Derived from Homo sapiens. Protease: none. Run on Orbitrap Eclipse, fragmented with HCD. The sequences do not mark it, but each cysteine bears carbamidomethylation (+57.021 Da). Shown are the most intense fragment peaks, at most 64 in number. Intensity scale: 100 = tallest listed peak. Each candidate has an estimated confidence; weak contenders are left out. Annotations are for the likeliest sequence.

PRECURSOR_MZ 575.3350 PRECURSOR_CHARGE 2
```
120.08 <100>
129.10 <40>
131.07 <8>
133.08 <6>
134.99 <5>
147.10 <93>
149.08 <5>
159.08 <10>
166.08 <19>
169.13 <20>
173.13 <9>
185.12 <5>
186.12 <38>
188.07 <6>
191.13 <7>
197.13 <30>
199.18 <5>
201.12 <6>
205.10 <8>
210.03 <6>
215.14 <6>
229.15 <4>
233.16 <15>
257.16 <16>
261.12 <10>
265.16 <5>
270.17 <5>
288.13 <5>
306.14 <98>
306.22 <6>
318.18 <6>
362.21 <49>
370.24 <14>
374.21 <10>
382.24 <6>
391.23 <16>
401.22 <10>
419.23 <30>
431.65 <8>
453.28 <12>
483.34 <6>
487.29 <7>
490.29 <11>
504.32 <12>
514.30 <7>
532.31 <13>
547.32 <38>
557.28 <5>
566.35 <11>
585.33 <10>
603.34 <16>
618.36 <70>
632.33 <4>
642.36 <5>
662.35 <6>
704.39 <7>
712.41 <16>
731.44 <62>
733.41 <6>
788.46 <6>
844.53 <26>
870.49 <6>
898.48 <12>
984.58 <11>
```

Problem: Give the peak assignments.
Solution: 120.08 = Imm-F | 159.08 = b2 | 166.08 = y1 | 169.13 = PV-28 internal | 186.12 = GK internal | 197.13 = PV internal | 257.16 = AGK internal | 265.16 = y2 | 288.13 = b3-18 | 306.14 = b3 | 318.18 = GFL internal | 362.21 = y3 | 370.24 = LAGK internal | 382.24 = GKPV internal | 391.23 = a4 | 401.22 = b4-18 | 419.23 = b4 | 504.32 = a5 | 514.30 = b5-18 | 532.31 = b5 | 547.32 = y5 | 585.33 = b6-18 | 618.36 = y6 | 642.36 = b7-18 | 731.44 = y7 | 788.46 = b8 | 844.53 = y8 | 984.58 = b10

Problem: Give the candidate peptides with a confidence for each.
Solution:
1. TGFLLAGKPVF [0.99]

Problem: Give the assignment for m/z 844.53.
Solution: Peak m/z 844.53 -> y8: the last 8 residues (LLAGKPVF), charge 1+.